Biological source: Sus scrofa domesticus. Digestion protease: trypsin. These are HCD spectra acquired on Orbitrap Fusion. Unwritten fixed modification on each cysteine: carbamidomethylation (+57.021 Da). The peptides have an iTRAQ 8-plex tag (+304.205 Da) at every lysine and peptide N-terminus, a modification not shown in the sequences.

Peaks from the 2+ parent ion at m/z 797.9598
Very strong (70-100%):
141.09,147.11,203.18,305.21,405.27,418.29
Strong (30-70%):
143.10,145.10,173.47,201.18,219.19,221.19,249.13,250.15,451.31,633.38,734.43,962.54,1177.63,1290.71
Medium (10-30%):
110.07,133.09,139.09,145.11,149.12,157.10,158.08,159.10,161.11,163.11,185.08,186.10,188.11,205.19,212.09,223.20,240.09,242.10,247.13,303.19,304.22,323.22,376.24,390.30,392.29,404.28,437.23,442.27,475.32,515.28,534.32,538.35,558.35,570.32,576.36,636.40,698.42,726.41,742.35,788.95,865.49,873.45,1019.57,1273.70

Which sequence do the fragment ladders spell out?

Precursor neutral mass is 1593.905 Da (m/z 797.9598, charge state 2+).

y ions, from the C-terminus, starting at water plus a proton (19.018):
y1 451.31: +432.29 = K(+304.21)
y2 538.35: +87.04 = S
y? 865.49: +327.14 = a gap of unknown composition
y? 962.54: +97.05 = P
y? 1019.57: +57.03 = G
y? 1177.63: +158.06 = a gap that may be A + S, or G + T (this step gives no order)
Remaining mass between the last y ion and MH+: 417.28 = L/I with the terminal +304.21

With a proton (1.007) as the starting point, the b ladder from the N-terminus reads:
b1 418.29: +417.28 = L/I with the terminal +304.21
b2 475.32: +57.03 = G
b3 576.36: +101.04 = T
b4 633.38: +57.02 = G

Putting the steps together: LGTGP{327.14}SK. This is not a full sequence. I and L are not distinguished.

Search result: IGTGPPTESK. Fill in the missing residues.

327.14 Da is PTE, whose residues add up to 327.143.
The whole peptide comes to 1593.919 Da, against 1593.905 measured.

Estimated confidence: 99%
Ions assigned:
y1 +K	451.31
y2 +S	538.35
y5 +PTE	865.49
y6 +P	962.54
y7 +G	1019.57
y9 +GT	1177.63
b1 +I	418.29
b2 +G	475.32
b3 +T	576.36
b4 +G	633.38
b3-H2O	558.35
a1	390.30
p-H2O++	788.95